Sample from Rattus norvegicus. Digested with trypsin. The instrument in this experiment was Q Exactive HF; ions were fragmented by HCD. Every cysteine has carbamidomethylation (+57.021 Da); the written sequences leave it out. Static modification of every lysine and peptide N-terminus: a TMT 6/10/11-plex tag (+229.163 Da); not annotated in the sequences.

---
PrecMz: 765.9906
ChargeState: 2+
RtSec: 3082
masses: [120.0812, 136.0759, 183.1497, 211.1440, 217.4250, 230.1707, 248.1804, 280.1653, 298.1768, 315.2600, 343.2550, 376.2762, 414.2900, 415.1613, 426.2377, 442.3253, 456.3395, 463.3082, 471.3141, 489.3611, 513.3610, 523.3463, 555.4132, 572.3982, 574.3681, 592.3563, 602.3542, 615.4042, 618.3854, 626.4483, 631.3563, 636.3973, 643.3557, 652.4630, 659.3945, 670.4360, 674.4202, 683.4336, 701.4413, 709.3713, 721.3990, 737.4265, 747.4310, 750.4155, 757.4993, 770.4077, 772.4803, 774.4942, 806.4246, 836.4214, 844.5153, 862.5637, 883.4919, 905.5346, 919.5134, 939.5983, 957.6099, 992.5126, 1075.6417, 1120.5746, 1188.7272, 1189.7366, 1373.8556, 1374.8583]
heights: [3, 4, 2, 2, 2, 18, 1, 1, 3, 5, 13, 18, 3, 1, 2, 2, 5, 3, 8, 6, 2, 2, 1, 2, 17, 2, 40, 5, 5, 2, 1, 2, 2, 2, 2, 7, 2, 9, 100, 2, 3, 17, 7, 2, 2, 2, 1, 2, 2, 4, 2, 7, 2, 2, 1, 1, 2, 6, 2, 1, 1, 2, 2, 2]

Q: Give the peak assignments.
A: 230.1707 tag ion; 280.1653 int(SLP-H2O); 298.1768 int(SLP); 315.2600 a1; 343.2550 b1; 376.2762 y1; 456.3395 b2; 513.3610 b3; 626.4483 b4; 670.4360 y4-NH3; 774.4942 y5; 844.5153 b6; 905.5346 y6; 939.5983 b7-H2O; 957.6099 b7; 1075.6417 y8; 1188.7272 y9; 1189.7366 y9 isotope

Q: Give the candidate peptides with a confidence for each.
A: LLGLMSLPTK
Match probability: 0.99

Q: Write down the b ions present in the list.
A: b1, b2, b3, b4, b6 and b7.

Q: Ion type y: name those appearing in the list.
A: y1, y5, y6, y8 and y9.

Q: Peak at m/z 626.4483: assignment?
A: The identity of the m/z 626.4483 peak is b4: the first 4 residues (LLGL), charge 1+.

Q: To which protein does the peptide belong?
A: Rabenosyn, RAB effector (Rbsn, D3ZL11), residues 369 to 378.